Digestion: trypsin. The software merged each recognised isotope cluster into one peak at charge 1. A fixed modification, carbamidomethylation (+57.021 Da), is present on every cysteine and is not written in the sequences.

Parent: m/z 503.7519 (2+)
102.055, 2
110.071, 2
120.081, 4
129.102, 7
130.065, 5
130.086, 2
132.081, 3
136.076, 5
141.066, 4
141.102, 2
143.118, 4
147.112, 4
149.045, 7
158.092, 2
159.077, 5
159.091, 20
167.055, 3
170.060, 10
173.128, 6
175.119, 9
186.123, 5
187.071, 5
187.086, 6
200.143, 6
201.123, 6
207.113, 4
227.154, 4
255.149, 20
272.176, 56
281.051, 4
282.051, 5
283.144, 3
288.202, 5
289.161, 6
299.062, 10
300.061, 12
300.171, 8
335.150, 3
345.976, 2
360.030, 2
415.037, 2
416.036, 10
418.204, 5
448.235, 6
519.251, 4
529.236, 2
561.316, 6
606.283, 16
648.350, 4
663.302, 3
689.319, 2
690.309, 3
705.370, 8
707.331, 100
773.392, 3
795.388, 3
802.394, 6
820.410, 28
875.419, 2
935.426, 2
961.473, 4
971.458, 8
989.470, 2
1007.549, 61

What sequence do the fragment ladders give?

The precursor ion at m/z 503.7519 carries charge 2+, so its neutral mass is 1005.489 Da.

y series (read from the C-terminus; start 19.018, water plus a proton):
y1 175.119: +156.101 = R
y2 289.161: +114.042 = N
y3 418.204: +129.043 = E
y4 519.251: +101.047 = T
y5 606.283: +87.032 = S
y6 707.331: +101.048 = T
y7 820.410: +113.079 = L/I
Whole peptide (MH+) minus the last y ion: 186.09 = W

Calculated mass 1005.488 Da; matched peptide WITSTENR. The masses do not tell L from I, so that choice is not read from the ladders.

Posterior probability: 99%
Assigned peaks: 102.06 immonium E, 158.09 y1-NH3, 159.09 immonium W, 175.12 y1, 272.18 a2, 289.16 y2, 300.17 b2, 418.20 y3, 519.25 y4, 606.28 y5, 689.32 y6-H2O, 690.31 y6-NH3, 707.33 y6, 820.41 y7